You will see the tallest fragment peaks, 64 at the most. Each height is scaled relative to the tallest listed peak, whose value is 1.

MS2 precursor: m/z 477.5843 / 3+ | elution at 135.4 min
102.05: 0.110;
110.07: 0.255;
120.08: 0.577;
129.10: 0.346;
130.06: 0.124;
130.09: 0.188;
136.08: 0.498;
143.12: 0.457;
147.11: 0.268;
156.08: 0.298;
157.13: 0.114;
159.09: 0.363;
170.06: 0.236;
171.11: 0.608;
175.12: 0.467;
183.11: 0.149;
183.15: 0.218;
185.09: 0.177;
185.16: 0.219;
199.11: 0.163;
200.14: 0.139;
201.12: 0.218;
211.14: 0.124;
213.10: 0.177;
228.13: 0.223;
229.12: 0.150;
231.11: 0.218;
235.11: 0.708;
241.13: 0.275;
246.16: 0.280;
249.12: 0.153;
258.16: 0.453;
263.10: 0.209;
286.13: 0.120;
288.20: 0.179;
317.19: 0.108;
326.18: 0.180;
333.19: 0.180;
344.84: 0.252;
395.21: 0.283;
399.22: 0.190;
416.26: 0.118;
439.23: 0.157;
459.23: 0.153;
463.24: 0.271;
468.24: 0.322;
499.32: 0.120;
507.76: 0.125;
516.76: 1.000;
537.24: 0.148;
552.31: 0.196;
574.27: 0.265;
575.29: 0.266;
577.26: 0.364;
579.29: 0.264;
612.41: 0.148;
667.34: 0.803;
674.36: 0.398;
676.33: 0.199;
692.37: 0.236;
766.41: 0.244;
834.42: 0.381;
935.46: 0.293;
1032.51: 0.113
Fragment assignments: 156.08: y1 +H, 213.10: y2 +G, 326.18: y3 +L, 463.24: y4 +H, 834.42: y8, 935.46: y9 +T, 468.24: y9++, 1032.51: y10 +P, 516.76: y10++, 574.27: y11++ +D, 171.11: b2 +LG, 399.22: b4 +ID, 459.23: y9-H2O++, 507.76: y10-H2O++, 143.12: a2, 110.07: immonium H
Ranked matches:
1. LGIDPTGSNIHLGH: very high
Modified residues: none | Calculated mass: 1429.7314 Da | Share of listed intensity explained: 30% | Precursor neutral mass: 1429.731 Da | Order not fixed by the main ion series: L1-G2, G7-I10

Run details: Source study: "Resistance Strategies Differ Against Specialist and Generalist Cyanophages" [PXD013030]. Sample conditions: organism: Synechococcus; treatment: cyanophage infection. Protease used: trypsin. Precursors were fragmented using HCD; instrument: Q Exactive.